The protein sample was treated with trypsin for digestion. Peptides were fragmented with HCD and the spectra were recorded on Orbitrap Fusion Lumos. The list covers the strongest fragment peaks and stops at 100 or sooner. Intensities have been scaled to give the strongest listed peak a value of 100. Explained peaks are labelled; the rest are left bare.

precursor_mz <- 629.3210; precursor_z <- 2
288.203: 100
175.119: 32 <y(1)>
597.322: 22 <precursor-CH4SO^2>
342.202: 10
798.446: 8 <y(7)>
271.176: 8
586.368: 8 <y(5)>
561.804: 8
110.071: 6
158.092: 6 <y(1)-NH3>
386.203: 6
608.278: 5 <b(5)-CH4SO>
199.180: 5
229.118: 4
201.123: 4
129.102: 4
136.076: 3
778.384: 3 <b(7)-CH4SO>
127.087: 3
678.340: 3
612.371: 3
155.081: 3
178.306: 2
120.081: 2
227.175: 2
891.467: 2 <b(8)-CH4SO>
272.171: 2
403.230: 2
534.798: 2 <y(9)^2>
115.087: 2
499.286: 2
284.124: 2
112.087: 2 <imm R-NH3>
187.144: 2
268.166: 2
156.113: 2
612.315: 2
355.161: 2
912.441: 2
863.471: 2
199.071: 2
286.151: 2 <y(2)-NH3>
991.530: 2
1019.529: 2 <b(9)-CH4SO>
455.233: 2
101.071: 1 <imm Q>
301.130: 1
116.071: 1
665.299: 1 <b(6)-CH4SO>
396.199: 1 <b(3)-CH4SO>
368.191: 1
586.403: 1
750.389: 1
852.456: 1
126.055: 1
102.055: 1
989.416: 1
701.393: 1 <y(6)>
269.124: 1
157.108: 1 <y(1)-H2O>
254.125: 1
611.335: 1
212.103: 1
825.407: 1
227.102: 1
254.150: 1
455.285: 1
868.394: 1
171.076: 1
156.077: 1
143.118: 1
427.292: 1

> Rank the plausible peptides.
[+42.0106]-M[+15.9949]NRPDGLIQR (almost certain)

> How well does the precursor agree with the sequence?
Calculated m/z 629.3221 implies an error of -1.7 ppm.